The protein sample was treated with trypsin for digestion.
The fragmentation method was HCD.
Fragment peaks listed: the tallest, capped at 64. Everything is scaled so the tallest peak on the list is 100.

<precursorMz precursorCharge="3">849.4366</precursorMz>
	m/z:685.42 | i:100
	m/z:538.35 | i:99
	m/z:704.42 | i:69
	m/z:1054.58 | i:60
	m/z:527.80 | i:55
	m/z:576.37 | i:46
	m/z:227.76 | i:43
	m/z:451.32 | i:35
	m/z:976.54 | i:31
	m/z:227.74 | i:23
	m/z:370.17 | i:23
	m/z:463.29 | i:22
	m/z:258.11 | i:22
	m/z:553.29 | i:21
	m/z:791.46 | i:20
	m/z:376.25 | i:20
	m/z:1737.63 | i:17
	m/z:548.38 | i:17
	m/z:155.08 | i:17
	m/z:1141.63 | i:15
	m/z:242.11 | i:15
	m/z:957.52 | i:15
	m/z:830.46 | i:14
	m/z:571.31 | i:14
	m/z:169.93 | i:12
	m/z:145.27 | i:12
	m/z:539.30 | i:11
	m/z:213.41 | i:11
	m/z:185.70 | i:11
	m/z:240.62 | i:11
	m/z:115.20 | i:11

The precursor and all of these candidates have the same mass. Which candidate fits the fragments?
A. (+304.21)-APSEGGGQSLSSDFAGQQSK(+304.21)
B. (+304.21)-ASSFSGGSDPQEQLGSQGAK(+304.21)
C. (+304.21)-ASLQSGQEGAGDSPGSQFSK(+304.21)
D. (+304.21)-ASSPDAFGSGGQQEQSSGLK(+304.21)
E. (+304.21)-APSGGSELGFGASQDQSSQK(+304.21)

C

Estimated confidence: 0.99
Peak identities:
  451.32 y1
  538.35 y2
  685.42 y3
  1054.58 y7
  527.80 y7++
  571.31 y8++
  376.25 b1
  463.29 b2
  576.37 b3
  704.42 b4
  791.46 b5
  976.54 b7
  548.38 a3
  155.08 int PG
  242.11 int SPG
  258.11 int QE
  370.17 int PGSQ